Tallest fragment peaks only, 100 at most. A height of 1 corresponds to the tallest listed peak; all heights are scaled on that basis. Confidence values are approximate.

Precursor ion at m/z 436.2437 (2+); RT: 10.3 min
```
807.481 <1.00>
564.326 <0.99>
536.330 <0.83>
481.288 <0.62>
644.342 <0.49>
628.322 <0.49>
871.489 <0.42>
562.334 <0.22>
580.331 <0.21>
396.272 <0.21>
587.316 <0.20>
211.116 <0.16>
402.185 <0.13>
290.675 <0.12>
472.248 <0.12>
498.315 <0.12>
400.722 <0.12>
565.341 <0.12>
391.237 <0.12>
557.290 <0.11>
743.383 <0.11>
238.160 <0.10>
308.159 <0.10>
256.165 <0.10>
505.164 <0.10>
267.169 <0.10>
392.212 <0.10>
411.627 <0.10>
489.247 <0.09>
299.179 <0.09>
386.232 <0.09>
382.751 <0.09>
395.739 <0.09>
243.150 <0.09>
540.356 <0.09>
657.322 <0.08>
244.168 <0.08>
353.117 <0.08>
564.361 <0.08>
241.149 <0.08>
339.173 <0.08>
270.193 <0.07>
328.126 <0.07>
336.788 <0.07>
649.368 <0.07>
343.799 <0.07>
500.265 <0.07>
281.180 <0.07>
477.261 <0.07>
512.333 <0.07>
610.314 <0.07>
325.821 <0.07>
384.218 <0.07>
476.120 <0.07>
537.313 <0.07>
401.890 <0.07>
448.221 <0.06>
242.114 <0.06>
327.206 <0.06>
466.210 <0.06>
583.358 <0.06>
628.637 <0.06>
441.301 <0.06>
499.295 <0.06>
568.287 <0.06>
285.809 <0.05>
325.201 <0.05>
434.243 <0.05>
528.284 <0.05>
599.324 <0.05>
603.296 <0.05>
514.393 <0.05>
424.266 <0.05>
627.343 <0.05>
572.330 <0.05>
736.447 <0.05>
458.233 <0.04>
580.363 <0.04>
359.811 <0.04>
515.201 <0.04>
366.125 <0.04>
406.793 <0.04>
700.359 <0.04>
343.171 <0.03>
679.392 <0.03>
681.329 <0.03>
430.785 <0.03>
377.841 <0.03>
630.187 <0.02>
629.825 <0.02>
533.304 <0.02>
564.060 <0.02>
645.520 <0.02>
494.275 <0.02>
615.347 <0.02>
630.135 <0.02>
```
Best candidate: ARPVGM(ox)PK (prob. 99%)
Modified residues: oxidation on M6
Molecular formula: C37H66N12O10S
Error: -2.0 ppm
Share of listed intensity explained: 32%
Bonds covered: 6 of 7
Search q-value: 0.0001
Source protein: NAD/NADH-dependent eicosanoid dehydrogenase (CCNA_02095, A0A0H3C864)
Protein positions: 11-18
Precursor neutral mass: 870.473 Da
Residues the ladder does not order: P7-K8
Fragment annotation: b2-NH3+ (211.116), b5++ (241.149), y2+ (244.168), b3+ (325.201), y7-NH3++ (392.212), a4+ (396.272), y7++ (400.722), b4+ (424.266), y4+ (448.221), b5+ (481.288), b6-CH4SO+ (564.326), b6-H2O+ (610.314), b6+ (628.322), y6+ (644.342), y7-CH4SO+ (736.447)

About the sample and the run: The sample analysed here came from Caulobacter vibrioides NA1000. The sample: strain: NA1000; material: whole cells. The digesting enzyme was trypsin. The mass spectrometer was timsTOF Pro.